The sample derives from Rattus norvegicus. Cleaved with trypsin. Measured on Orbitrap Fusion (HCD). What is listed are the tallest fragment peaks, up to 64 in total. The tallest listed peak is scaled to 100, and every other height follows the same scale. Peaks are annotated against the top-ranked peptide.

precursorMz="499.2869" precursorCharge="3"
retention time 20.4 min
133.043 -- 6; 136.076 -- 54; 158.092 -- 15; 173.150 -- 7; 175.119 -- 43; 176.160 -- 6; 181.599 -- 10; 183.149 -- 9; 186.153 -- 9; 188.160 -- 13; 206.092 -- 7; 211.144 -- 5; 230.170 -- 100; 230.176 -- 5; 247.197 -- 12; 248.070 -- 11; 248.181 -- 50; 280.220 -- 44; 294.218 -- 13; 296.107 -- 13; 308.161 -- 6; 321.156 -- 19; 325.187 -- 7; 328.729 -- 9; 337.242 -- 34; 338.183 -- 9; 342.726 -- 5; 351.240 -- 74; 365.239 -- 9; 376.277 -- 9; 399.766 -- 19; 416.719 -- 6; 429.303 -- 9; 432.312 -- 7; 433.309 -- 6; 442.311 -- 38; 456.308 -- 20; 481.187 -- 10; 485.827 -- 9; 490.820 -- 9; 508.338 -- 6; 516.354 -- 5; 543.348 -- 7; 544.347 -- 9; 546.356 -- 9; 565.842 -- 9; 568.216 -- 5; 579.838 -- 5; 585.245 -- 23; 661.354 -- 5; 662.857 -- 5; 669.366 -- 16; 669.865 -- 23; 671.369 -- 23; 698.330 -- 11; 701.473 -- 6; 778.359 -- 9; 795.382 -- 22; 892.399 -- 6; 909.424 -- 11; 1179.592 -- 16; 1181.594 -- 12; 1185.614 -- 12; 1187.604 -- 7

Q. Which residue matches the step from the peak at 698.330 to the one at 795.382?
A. The gap comes to 97.052. The residue that fits is proline (P), residue mass 97.053.

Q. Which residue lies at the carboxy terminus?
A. Arginine, i.e. R.

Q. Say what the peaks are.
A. imm C(cam) = 133.043; imm Y = 136.076; y1-NH3 = 158.092; y1 = 175.119; tag ion = 230.170; b1++ = 294.218; y2-NH3 = 321.156; internal-NPL = 325.187; y2 = 338.183; b2-NH3++ = 342.726; b2++ = 351.240; b3++ = 399.766; b4++ = 456.308; y3-NH3 = 481.187; b5-H2O++ = 490.820; y4-NH3 = 568.216; b6++ = 579.838; y4 = 585.245; y5 = 698.330; b2 = 701.473; y6-NH3 = 778.359; y6 = 795.382; y7-NH3 = 892.399; y7 = 909.424

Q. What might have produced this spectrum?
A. [+229.1629]-K[+229.1629]NPLSC[+57.0215]YR, very high

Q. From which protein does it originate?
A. Afamin (Afm, P36953), residues 388 to 395.